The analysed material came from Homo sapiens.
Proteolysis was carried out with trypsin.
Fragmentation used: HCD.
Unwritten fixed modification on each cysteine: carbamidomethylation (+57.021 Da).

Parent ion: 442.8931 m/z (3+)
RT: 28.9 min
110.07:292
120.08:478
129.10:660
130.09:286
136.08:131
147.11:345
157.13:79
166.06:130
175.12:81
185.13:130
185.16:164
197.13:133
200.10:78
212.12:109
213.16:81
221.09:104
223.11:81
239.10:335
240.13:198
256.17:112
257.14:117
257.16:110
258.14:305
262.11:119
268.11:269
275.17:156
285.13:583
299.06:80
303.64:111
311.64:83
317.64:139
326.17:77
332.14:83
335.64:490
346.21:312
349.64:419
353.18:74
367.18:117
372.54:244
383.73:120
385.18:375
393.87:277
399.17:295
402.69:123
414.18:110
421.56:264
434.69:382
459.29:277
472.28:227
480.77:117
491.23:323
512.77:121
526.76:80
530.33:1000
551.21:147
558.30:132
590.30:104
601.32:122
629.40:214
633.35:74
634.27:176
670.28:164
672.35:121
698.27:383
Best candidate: FHEM[Oxidation]HVALAQK [secure, 99%]
Modified residues: oxidation on M4 | Chemical formula: C59H91N17O16S | Error: +1.8 ppm | Backbone bonds with an ion: 10 of 10 | Protein: E3 ubiquitin-protein ligase TRAF7 (TRAF7, Q6Q0C0) | Location: 298-308
Peak labels:
110.07  immonium H
120.08  immonium F
129.10  y1-H2O
130.09  y1-NH3
147.11  y1
157.13  internal AL-CO
185.13  internal AL
200.10  internal AQ
256.17  internal ALA
257.14  a2
257.16  y2-H2O
258.14  y2-NH3
275.17  y2
285.13  b2
346.21  y3
349.64  b5²⁺
383.73  y7²⁺
393.87  y10³⁺
399.17  b6²⁺
414.18  b3
421.56  precursor-CH4SO³⁺
434.69  b7²⁺
459.29  y4
491.23  b8²⁺
512.77  y9-H2O²⁺
526.76  b9²⁺
530.33  y5
551.21  internal HEM[Oxidation]H
558.30  y10-CH4SO²⁺
590.30  y10²⁺
629.40  y6
634.27  b5-CH4SO
670.28  a5
698.27  b5